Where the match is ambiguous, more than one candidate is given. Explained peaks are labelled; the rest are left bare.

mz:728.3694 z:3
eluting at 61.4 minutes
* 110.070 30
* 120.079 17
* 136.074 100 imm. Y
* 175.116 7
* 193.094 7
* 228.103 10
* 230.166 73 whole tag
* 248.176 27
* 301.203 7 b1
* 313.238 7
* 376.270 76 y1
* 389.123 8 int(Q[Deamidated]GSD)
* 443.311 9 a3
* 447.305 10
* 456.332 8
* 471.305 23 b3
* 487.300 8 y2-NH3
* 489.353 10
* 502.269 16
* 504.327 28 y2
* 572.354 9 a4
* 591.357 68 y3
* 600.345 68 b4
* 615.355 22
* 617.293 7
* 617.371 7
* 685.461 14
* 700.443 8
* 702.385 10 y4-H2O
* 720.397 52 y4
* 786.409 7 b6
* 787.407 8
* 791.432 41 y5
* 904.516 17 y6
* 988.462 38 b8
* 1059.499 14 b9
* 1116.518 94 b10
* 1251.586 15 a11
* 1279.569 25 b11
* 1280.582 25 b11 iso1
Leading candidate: [TMT6plex]-AGLEQ[Deamidated]GSDAGYLAESQK[TMT6plex]
Certainty: strong
Modified residues: a TMT 6/10/11-plex tag on the N-terminus, deamidation on Q5 and a TMT 6/10/11-plex tag on K17; Explained intensity: 79%; Bonds covered: 13 of 16; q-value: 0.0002; From protein: Trifunctional enzyme subunit alpha, mitochondrial (Hadha, Q8BMS1); Position in protein: 310-326; Organism: Mus musculus; Neutral mass: 2182.086 Da; Residues the ladder does not order: G2-L3, Q5-G6, S7-D8

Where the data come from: Biological source: Mus musculus. Enzyme: trypsin. Spectra were recorded on Orbitrap Exploris 240 using HCD fragmentation.